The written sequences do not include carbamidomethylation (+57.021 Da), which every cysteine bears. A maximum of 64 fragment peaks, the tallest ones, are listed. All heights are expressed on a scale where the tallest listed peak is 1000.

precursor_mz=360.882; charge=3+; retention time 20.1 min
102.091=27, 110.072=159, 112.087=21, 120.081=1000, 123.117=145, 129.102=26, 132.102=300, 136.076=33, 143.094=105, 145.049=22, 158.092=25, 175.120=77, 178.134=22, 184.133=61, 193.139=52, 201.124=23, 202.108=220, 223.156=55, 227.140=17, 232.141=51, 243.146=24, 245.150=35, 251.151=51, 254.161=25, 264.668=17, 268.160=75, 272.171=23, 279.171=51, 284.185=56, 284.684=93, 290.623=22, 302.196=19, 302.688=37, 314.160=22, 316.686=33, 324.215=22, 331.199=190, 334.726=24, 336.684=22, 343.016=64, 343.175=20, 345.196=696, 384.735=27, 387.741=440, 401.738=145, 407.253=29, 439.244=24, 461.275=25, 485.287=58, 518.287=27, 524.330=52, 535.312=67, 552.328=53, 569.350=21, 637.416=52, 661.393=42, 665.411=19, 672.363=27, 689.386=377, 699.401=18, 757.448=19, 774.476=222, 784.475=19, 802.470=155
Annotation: {"132.10": "y1+ +L", "279.17": "y2+ +F", "251.15": "b2+ +HL", "407.25": "b3+ +R", "535.31": "b4+ +Q", "268.16": "b4++", "316.69": "b5++ +P", "689.39": "b6+ +G", "345.20": "b6++", "802.47": "b7+ +I", "401.74": "b7++", "518.29": "b4-NH3+", "672.36": "b6-NH3+", "336.68": "b6-NH3++", "223.16": "a2+", "661.39": "a6+", "774.48": "a7+", "439.24": "int. RQPG", "110.07": "H immonium", "112.09": "R-NH3 immonium", "120.08": "F immonium"}
Suggested sequence: HLRQPGIFL [99%]
Monoisotopic mass: 1079.6240 Da
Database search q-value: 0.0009
From protein: PIK3R3 upstream open reading frame protein (P3R3URF, A0A087WWA1)
Residues: 85-93
Protein's organism: Homo sapiens
Observed mass: 1079.624 Da
Peptide ends: one end was not made by the enzyme

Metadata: Sample: Homo sapiens. Sample conditions: material: sperm; extract: acid-extracted protamines, gel bands of protamine 1 and 2. Enzymatic digestion was performed using trypsin. The peptides were measured on Orbitrap Fusion Lumos.